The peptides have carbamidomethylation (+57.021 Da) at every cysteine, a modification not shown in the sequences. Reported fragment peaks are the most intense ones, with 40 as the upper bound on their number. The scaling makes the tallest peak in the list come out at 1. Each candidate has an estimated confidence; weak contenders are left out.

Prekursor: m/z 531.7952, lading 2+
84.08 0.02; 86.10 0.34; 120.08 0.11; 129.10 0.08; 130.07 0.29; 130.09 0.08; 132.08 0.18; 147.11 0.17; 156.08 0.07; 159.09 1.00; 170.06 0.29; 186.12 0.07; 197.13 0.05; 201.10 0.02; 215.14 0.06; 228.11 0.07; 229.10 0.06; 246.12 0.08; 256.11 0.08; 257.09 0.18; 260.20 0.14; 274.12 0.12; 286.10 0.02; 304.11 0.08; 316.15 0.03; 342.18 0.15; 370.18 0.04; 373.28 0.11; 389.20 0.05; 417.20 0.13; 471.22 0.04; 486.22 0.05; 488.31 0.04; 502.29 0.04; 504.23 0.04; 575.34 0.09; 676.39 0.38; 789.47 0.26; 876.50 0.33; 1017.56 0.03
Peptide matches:
  WSITSDILK (99%)
Mods: none
Formula: C49H79N11O15
Calculated mass: 1061.5757 Da
Mass error: +0.1 ppm
Share of listed intensity explained: 68%
Backbone bonds with an ion: 8 of 8
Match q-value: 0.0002
From protein: Nitroreductase domain-containing protein (BJF96_g9253, A0A2J8DG38)
Species: Verticillium dahliae
Specificity: one end was not made by the enzyme
Explained peaks:
84.08 0.02 (imm K-NH3); 86.10 0.34 (imm L/I); 120.08 0.11 (unknown); 129.10 0.08 (y1-H2O); 130.07 0.29 (unknown); 130.09 0.08 (y1-NH3); 132.08 0.18 (unknown); 147.11 0.17 (y1); 156.08 0.07 (unknown); 159.09 1.00 (imm W); 170.06 0.29 (unknown); 186.12 0.07 (unknown); 197.13 0.05 (IT-H2O internal); 201.10 0.02 (unknown); 215.14 0.06 (IT internal); 228.11 0.07 (unknown); 229.10 0.06 (unknown); 246.12 0.08 (a2); 256.11 0.08 (b2-H2O); 257.09 0.18 (unknown); 260.20 0.14 (y2); 274.12 0.12 (b2); 286.10 0.02 (TSD-H2O internal); 304.11 0.08 (TSD internal); 316.15 0.03 (SDI internal); 342.18 0.15 (unknown); 370.18 0.04 (unknown); 373.28 0.11 (y3); 389.20 0.05 (SITS internal); 417.20 0.13 (ITSD internal); 471.22 0.04 (unknown); 486.22 0.05 (unknown); 488.31 0.04 (y4); 502.29 0.04 (unknown); 504.23 0.04 (unknown); 575.34 0.09 (y5); 676.39 0.38 (y6); 789.47 0.26 (y7); 876.50 0.33 (y8); 1017.56 0.03 (unknown)

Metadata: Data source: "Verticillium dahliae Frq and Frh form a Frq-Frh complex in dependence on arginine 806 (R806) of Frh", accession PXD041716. The biological material was derived from Verticillium dahliae JR2. The study tests whether the clock proteins Frq and Frh of the plant pathogenic fungus Verticillium dahliae form a complex, and whether this depends on arginine 806 of Frh. GFP pull-downs from strains expressing Frh-GFP or Frh(R806H)-GFP were compared with a wild-type control carrying free GFP, in three biological replicates. Conditions of this sample: strain: JR2; material: mycelium; medium: simulated xylem medium; time: 2 days; extract: GFP pull-down eluate. The peptides result from digestion with trypsin. MS instrument: Q Exactive HF. Note that fragments of known charge are reported as if singly charged.